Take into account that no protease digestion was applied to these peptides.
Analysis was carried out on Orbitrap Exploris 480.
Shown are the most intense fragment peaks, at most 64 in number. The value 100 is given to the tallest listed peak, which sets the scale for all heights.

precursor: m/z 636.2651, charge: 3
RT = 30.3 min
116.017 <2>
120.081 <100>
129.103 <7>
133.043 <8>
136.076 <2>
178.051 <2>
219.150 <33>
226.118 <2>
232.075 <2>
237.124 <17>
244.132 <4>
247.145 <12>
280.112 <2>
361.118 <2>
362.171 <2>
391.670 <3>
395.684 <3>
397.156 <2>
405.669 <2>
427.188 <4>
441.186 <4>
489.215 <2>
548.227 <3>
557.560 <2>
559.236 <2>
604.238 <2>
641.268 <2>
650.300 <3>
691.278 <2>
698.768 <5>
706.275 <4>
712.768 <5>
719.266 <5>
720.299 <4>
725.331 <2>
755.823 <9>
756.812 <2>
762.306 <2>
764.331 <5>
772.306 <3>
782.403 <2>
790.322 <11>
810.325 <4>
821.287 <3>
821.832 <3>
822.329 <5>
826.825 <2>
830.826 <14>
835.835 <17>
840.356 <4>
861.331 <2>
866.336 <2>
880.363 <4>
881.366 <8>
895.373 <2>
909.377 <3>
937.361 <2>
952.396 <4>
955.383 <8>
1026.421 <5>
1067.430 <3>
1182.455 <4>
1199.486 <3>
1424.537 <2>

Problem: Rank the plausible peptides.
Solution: {"FVDKC[+57.0215]C[+57.0215]AADDKEAC[+57.0215]FA": "99%"}

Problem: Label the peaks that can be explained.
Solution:
imm. F: 120.081
a2: 219.150
y2: 237.124
b14^2: 835.835
y14^2: 830.826
b2: 247.145
b13^2: 755.823
imm. C(cam): 133.043
b7: 881.366
y8: 955.383
y9: 1026.421
b6: 810.325
y15^2: 880.363
b12^2: 720.299
y7: 840.356
b10: 1182.455
b8: 952.396
b7^2: 441.186
b15^2: 909.377
b9: 1067.430
b5: 650.300
b3: 362.171
y3: 397.156
int KEAC[+57.0215]: 489.215
b6^2: 405.669
y6: 725.331
int EAC[+57.0215]: 361.118
int C[+57.0215]A: 232.075
b14-H2O^2: 826.825

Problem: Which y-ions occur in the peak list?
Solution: y2, y3, y6, y7, y8, y9, y14 and y15.

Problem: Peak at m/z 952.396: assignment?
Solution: m/z 952.396 is labelled b8, which refers to the first 8 residues (FVDKCCAA), charge 1+.